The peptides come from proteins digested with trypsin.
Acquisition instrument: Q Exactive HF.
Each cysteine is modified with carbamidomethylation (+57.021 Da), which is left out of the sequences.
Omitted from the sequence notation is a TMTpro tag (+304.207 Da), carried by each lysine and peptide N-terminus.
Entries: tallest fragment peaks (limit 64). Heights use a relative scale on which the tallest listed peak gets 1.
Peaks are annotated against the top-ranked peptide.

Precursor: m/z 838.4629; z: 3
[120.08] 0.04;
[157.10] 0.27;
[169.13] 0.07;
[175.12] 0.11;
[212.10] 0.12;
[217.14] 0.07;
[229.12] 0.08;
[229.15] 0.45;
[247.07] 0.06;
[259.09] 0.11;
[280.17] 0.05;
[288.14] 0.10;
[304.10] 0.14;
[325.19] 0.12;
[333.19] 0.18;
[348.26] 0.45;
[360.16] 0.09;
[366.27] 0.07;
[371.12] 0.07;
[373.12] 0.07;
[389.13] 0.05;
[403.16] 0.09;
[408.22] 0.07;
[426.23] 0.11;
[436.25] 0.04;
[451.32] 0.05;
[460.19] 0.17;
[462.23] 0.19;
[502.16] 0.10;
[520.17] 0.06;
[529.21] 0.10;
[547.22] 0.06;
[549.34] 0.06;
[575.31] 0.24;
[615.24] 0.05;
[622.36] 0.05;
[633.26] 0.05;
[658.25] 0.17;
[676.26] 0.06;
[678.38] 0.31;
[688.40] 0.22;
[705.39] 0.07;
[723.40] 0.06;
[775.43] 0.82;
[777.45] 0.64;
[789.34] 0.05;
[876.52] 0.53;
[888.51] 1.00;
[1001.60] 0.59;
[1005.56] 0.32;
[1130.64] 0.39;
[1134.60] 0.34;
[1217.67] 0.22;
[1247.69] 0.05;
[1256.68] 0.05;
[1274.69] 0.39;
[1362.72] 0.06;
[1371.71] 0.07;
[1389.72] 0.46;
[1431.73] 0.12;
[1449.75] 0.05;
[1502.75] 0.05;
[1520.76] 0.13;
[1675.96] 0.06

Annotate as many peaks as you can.
b4 (777.45), b5 (876.52), y2 (229.15), b7 (1134.60), b6 (1005.56), b3 (678.38), b10-H2O (1431.73), int(LPN) (325.19), int(PNLT) (426.23), b2 (549.34), b9 (1362.72), int(PSLPNL) (622.36), b8 (1247.69), b10 (1449.75), b1 (436.25)

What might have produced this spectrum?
{"MIEVVEEIDSIPSLPNLTPL": "98%"}

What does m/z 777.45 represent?
It is b4 at m/z 777.45: the first 4 residues (MIEV), charge 1+.

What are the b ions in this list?
b1, b2, b3, b4, b5, b6, b7, b8, b9 and b10.